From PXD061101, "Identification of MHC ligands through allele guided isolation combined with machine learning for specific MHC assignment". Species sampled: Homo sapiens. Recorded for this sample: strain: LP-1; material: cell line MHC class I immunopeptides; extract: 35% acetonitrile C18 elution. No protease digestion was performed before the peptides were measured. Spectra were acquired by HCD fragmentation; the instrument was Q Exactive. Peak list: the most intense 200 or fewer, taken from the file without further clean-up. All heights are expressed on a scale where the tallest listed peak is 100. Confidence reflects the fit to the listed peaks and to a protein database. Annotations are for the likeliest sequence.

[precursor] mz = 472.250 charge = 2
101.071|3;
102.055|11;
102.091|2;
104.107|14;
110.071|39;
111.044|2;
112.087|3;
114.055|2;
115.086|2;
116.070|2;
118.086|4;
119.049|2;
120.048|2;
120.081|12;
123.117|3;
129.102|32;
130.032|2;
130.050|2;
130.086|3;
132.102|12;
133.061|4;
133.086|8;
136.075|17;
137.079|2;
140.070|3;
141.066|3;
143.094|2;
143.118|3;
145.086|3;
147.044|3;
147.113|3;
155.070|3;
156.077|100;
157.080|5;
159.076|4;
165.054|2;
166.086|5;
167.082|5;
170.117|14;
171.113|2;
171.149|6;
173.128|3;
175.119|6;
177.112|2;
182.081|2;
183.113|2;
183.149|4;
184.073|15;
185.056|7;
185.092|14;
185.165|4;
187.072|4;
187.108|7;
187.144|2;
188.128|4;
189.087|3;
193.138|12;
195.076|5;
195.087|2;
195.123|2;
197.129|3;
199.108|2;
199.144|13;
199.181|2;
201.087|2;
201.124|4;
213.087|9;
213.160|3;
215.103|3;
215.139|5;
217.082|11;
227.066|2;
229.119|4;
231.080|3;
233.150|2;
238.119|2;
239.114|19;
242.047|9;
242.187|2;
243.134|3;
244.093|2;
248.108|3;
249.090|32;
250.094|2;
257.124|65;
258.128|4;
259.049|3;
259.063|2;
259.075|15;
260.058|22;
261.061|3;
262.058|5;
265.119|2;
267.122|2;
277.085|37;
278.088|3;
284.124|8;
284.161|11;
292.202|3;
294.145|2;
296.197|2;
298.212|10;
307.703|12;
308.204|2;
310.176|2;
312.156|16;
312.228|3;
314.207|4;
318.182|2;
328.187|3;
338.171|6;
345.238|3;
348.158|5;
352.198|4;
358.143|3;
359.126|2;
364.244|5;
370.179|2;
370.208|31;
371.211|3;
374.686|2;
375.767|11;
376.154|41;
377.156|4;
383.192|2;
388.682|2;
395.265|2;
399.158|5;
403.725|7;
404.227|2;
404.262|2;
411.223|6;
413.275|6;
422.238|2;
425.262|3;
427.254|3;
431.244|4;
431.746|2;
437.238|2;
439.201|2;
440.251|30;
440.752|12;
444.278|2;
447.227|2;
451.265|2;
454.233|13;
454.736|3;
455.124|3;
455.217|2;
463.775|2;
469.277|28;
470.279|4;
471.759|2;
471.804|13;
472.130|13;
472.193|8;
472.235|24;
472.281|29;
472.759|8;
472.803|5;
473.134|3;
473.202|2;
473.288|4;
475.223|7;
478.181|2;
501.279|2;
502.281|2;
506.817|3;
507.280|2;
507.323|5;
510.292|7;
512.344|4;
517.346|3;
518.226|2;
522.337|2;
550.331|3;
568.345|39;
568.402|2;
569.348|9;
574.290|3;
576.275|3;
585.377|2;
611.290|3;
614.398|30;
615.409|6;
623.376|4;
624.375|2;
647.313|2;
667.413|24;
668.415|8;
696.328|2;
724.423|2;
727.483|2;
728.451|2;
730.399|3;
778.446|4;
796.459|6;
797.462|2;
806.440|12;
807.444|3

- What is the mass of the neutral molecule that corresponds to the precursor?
  942.485 Da, where the mass equals 2 times (m/z − 1.00728).

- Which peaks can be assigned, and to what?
  156.077 y1 +H
257.124 y2 +T
370.208 y3 +I
469.277 y4 +V
568.345 y5 +V
667.413 y6 +V
796.459 y7 +E
277.085 b2 +M(+15.99)E
376.154 b3 +V
475.223 b4 +V
574.290 b5 +V
239.114 y2-H2O
352.198 y3-H2O
451.265 y4-H2O
550.331 y5-H2O
778.446 y7-H2O
213.087 b2-CH4SO
259.075 b2-H2O
312.156 b3-CH4SO
358.143 b3-H2O
411.223 b4-CH4SO
510.292 b5-CH4SO
623.376 b6-CH4SO
724.423 b7-CH4SO
120.048 a1
249.090 a2
348.158 a3
447.227 a4
440.251 p-CH4SO++
171.149 internal-VV-CO
185.165 internal-VI-CO
187.144 internal-IT-CO
197.129 internal-IT-H2O
199.144 internal-VV
201.124 internal-EV-CO
213.160 internal-VI
215.139 internal-IT
229.119 internal-EV
296.197 internal-VIT-H2O
298.212 internal-VVV
310.176 internal-EVV-H2O
312.228 internal-VVI
314.207 internal-VIT
328.187 internal-EVV
413.275 internal-VVIT
427.254 internal-EVVV
102.055 immonium E
110.071 immonium H
157.080 y1 iso1
250.094 a2 iso1
258.128 y2 iso1
278.088 b2 iso1
371.211 y3 iso1
377.156 b3 iso1
440.752 p-CH4SO++ iso1
470.279 y4 iso1
569.348 y5 iso1
624.375 b6-CH4SO iso1
668.415 y6 iso1
797.462 y7 iso1

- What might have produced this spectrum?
  M(+15.99)EVVVITH
Est. probability: 0.99
Other contenders: n/a

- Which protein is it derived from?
  Transformation/transcription domain-associated protein (TRRAP, Q9Y4A5), residues 1475 to 1482.